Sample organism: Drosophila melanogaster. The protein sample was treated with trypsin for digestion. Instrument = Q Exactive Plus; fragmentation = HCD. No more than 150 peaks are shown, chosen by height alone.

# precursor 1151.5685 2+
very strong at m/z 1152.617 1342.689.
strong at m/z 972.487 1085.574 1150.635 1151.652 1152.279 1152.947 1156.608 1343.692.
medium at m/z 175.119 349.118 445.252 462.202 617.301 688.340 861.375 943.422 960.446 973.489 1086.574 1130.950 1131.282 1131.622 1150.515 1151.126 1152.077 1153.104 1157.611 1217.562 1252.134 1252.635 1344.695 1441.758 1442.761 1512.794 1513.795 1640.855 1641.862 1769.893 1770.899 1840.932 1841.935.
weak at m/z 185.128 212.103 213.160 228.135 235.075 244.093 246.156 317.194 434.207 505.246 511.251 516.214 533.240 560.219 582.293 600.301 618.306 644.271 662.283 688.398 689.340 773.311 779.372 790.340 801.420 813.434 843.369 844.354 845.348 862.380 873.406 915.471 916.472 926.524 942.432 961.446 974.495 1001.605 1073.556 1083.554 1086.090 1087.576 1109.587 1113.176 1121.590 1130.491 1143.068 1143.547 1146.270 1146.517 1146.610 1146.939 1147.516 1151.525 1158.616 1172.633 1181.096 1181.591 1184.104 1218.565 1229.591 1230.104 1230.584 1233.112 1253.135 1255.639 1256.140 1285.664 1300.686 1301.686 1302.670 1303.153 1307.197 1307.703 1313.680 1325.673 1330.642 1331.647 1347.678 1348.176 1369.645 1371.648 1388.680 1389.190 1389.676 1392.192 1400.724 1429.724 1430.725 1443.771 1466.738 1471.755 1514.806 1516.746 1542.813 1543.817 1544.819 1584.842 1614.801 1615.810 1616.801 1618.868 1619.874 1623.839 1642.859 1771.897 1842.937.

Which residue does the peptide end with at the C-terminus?
Arginine (R)

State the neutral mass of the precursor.
2301.122 Da, calculated as (m/z − 1.00728) × 2.

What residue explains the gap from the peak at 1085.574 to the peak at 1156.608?
That is a gap of 71.034, so it matches alanine (A) (residue mass 71.037).

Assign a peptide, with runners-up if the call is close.
1. SM(ox)NLAEQAVWALGNIAGDGAAAR (secure, 99%)

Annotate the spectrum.
175.119 is y_1, 185.128 is LA internal, 228.135 is NL internal, 235.075 is b_2, 244.093 is AGD internal, 246.156 is y_2, 317.194 is y_3, 349.118 is b_3, 434.207 is a_4, 445.252 is y_5, 462.202 is b_4, 505.246 is a_5, 516.214 is b_5-NH3, 533.240 is b_5, 617.301 is y_7, 618.306 is y_7 M+1, 644.271 is b_6-H2O, 662.283 is b_6, 688.340 is y_8, 689.340 is y_8 M+1, 773.311 is b_7-NH3, 790.340 is b_7, 801.420 is y_9, 843.369 is b_8-H2O, 844.354 is b_8-NH3, 861.375 is b_8, 862.380 is b_8 M+1, 915.471 is y_10, 916.472 is y_10 M+1, 942.432 is b_9-H2O, 943.422 is b_9-NH3, 960.446 is b_9, 961.446 is b_9 M+1, 972.487 is y_11, 973.489 is y_11 M+1, 974.495 is y_11 M+2, 1085.574 is y_12, 1086.574 is y_12 M+1, 1087.576 is y_12 M+2, 1146.517 is b_10, 1147.516 is b_10 M+1, 1156.608 is y_13, 1157.611 is y_13 M+1, 1158.616 is y_13 M+2, 1217.562 is b_11, 1218.565 is b_11 M+1, 1325.673 is y_14-NH3, 1330.642 is b_12, 1331.647 is b_12 M+1, 1342.689 is y_14, 1343.692 is y_14 M+1, 1344.695 is y_14 M+2, 1441.758 is y_15, 1442.761 is y_15 M+1, 1443.771 is y_15 M+2, 1512.794 is y_16, 1513.795 is y_16 M+1, 1514.806 is y_16 M+2, 1614.801 is b_15, 1615.810 is b_15 M+1, 1616.801 is b_15 M+2, 1623.839 is y_17-NH3, 1640.855 is y_17, 1641.862 is y_17 M+1, 1642.859 is y_17 M+2, 1769.893 is y_18, 1770.899 is y_18 M+1, 1771.897 is y_18 M+2, 1840.932 is y_19, 1841.935 is y_19 M+1, 1842.937 is y_19 M+2

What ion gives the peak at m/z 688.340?
That peak, m/z 688.340, is y_8: the last 8 residues (AGDGAAAR), charge 1+.

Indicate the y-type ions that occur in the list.
y1, y2, y3, y5, y7, y8, y9, y10, y11, y12, y13, y14, y15, y16, y17, y18 and y19.

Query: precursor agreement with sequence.
The calculated value is m/z 1151.5659, and the resulting error is +2.3 ppm.

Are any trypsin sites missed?
Missed sites: 0.